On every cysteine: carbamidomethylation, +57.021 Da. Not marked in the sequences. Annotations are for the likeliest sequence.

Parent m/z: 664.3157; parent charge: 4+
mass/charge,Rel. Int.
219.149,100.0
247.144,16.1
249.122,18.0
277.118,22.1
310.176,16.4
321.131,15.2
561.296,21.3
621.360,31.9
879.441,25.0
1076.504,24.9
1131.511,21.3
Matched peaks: 310.176 y(2), 621.360 y(5), 879.441 y(7), 561.296 y(9)(2+), 247.144 b(2), 1131.511 y(18)-NH3(2+), 219.149 a(2), 249.122 int(FE-CO), 277.118 int(FE)
Best match: VFEQEGWHYELDNKEEPLTYK 90%
Modified residues: none
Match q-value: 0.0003
Species: Chlamydomonas reinhardtii
Neutral mass: 2653.234 Da
Stretches of unproven order: V1-F2, E3-D12, N13-K14, P17-T19, Y20-K21

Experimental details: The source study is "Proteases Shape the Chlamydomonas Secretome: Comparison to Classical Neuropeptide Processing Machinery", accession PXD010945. The analysed material came from Chlamydomonas reinhardtii. Sample conditions: material: soluble secretome of mating gametes; extract: SDS-PAGE gel slice, tryptic digest. Protease for the digest: trypsin. Note that the instrument was Orbitrap Fusion.